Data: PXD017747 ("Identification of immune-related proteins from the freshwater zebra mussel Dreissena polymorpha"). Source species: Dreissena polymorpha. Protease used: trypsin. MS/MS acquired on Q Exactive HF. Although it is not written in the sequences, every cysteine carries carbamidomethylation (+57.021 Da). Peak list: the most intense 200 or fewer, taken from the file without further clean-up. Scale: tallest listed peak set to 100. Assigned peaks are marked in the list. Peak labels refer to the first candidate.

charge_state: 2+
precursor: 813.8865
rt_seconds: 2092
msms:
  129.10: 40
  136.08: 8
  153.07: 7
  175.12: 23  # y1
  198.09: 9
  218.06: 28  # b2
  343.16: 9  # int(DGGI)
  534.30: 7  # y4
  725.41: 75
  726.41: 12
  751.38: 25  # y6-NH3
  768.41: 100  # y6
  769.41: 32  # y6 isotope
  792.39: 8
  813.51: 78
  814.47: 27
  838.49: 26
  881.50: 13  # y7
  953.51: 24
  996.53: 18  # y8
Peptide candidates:
1) GCADGGIDIPHSTK(carb)R	toss-up, 40%